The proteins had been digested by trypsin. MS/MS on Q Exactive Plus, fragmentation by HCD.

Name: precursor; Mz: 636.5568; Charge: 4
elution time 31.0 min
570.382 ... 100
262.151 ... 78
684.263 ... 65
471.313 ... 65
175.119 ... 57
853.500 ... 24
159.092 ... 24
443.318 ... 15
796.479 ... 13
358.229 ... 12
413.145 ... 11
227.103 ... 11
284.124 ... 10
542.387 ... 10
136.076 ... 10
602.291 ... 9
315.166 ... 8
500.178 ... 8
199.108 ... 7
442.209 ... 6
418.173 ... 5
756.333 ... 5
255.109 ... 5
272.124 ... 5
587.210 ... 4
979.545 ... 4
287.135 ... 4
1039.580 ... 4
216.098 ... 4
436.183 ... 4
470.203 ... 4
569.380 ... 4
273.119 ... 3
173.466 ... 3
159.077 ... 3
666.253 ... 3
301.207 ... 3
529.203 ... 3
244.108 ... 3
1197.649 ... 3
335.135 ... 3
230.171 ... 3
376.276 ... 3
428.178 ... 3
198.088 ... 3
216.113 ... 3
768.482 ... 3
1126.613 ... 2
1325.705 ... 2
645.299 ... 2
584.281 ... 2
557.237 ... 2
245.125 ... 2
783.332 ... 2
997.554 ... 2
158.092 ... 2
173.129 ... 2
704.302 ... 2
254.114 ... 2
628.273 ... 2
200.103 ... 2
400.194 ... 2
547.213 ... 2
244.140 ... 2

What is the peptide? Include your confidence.
[+229.1629]-AGIVPEGWSAQYGNTVPSSC[+47.9847]SR (prob. 90%)

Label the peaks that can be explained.
570.382 -> b4+ | 262.151 -> y2+ | 684.263 -> y6+ | 471.313 -> b3+ | 175.119 -> y1+ | 853.500 -> b7+ | 159.092 -> imm(W) | 443.318 -> a3+ | 796.479 -> b6+ | 358.229 -> b2+ | 413.145 -> y3+ | 227.103 -> int. PE | 284.124 -> int. PEG | 542.387 -> a4+ | 136.076 -> imm(Y) | 315.166 -> int. NTV | 500.178 -> y4+ | 199.108 -> int. PE-CO | 255.109 -> int. GNT-H2O | 272.124 -> int. PSS | 587.210 -> y5+ | 287.135 -> int. SAQ | 1039.580 -> b8+ | 216.098 -> int. NT | 436.183 -> int. YGNT | 470.203 -> int. PEGW | 273.119 -> int. GNT | 159.077 -> int. SA | 666.253 -> y6-H2O+ | 301.207 -> b1+ | 244.108 -> int. GW | 1197.649 -> b10+ | 335.135 -> int. YGN | 230.171 -> intact tag | 198.088 -> int. NT-H2O | 216.113 -> int. GW-CO | 768.482 -> a6+ | 1126.613 -> b9+ | 1325.705 -> b11+ | 557.237 -> int. PEGWS | 245.125 -> y2-NH3+ | 783.332 -> y7+ | 158.092 -> y1-NH3+ | 254.114 -> int. PSS-H2O | 628.273 -> int. PEGWSA | 200.103 -> int. AQ | 244.140 -> y2-H2O+

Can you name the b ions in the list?
b1, b2, b3, b4, b6, b7, b8, b9, b10 and b11.

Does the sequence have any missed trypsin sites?
None.